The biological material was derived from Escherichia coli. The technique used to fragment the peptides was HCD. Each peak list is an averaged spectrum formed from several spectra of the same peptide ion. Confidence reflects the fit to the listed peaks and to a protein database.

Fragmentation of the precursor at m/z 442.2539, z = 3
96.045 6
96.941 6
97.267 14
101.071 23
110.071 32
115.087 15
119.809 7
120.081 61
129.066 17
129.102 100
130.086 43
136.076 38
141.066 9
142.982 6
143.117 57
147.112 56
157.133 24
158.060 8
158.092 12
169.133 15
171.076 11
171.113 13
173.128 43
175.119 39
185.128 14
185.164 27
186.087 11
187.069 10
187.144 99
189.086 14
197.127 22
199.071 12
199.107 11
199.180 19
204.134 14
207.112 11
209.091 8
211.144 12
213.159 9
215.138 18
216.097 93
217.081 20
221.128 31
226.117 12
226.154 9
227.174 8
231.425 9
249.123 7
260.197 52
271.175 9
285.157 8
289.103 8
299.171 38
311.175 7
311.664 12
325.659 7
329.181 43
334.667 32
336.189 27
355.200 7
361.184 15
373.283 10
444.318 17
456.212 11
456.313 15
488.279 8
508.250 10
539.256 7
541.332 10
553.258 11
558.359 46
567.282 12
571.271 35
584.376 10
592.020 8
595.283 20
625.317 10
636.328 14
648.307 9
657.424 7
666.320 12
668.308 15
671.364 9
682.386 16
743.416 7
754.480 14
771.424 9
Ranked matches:
- TDKPQ[Deamidated]PVNALLK	almost certain
Modified residues: deamidation on Q5
Calculated monoisotopic mass: 1323.7398 Da
Share of listed intensity explained: 37%
Protein's organism: Escherichia coli
Order not fixed by the main ion series: T1-D2, K3-Q5
Interpreted peaks: {"y1-H2O": 129.10, "y3^2": 187.14, "y1": 147.11, "y2": 260.20, "y5": 558.36, "y1-NH3": 130.09, "int NAL": 299.17, "b5": 571.27, "b6^2": 334.67, "b2": 217.08, "y4": 444.32, "a2": 189.09, "y7": 754.48, "b2-H2O": 199.07, "b5-H2O": 553.26, "y3": 373.28, "y5-NH3": 541.33, "int VNA": 285.16, "y6": 657.42, "b6-H2O^2": 325.66, "int KPQ[Deamidated]": 355.20, "int PVN": 311.18}